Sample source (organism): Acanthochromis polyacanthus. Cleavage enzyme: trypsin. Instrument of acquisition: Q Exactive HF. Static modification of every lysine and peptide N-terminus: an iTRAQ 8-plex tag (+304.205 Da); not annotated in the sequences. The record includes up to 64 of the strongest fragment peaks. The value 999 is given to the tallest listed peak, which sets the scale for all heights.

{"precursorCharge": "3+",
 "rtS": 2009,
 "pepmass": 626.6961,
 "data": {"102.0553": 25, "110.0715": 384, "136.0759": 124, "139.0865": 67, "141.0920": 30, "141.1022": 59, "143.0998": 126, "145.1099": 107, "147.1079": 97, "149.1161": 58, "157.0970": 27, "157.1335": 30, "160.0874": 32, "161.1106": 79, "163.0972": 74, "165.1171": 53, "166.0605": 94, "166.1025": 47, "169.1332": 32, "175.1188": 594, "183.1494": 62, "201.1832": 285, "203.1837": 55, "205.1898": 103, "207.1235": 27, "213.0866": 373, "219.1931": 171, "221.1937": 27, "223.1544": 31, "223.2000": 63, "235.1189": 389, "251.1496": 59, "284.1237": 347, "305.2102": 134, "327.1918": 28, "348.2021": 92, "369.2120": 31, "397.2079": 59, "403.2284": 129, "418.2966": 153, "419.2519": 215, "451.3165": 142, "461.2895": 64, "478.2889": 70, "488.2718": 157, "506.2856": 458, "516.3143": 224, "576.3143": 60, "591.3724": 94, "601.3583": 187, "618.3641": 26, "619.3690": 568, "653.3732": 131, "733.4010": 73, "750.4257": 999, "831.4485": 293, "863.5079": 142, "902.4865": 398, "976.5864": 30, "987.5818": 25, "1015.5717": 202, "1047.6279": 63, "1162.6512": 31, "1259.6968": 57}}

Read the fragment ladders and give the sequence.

Precursor record: m/z 626.6961 | charge 3+ | neutral mass 1877.066 Da.

We read the y series from the C-terminus, starting from water plus a proton (19.018):
y1 175.1188: +156.1010 = R
y3 403.2284: +228.1096 = tentatively D + L/I, or E + V, or M + P, order unknown
y4 516.3143: +113.0859 = L/I
y5 653.3732: +137.0589 = H
y6 750.4257: +97.0525 = P
y7 863.5079: +113.0822 = L/I
y8 976.5864: +113.0785 = L/I
y9 1047.6279: +71.0415 = A
y10 1162.6512: +115.0233 = D
y11 1259.6968: +97.0456 = P
Beyond the last y ion, up to the whole peptide (MH+): 618.38 = a stretch of undetermined residues

With a proton (1.007) as the starting point, the b ladder from the N-terminus reads:
b1 419.2519: +418.2446 = N with the terminal +304.21
b2 506.2856: +87.0337 = S
b3 619.3690: +113.0834 = L/I
b5 831.4485: +212.0795 = tentatively D + P, order unknown
b6 902.4865: +71.0380 = A
b7 1015.5717: +113.0852 = L/I

What the steps support is NSLPDALLPHL[228.1096]R; they leave the rest open. Leu and Ile weigh the same, so both are written L.

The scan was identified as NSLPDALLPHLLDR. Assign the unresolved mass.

228.1096: LD, 228.111 by calculation
Whole peptide: calculated 1877.068 Da, measured 1877.066.

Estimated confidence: 99%
Annotation:
ion	m/z
y1	175.1188
y3	403.2284
y4	516.3143
y5	653.3732
y5(2+)	327.1918
y6	750.4257
y7	863.5079
y8	976.5864
y9	1047.6279
y10	1162.6512
y11	1259.6968
b1	419.2519
b2	506.2856
b3	619.3690
b5	831.4485
b6	902.4865
b7	1015.5717
y6-17	733.4010
b2-18	488.2718
b3-18	601.3583
a2	478.2889
a3	591.3724
internal-PH-28	207.1235
internal-PD	213.0866
internal-HL-28	223.1544
internal-PH	235.1189
internal-HL	251.1496
internal-PDA	284.1237
internal-LPH	348.2021
internal-LPDA	397.2079
internal-LLPH	461.2895
internal-PHLLD	576.3143
immonium H	110.0715
tag ion	305.2102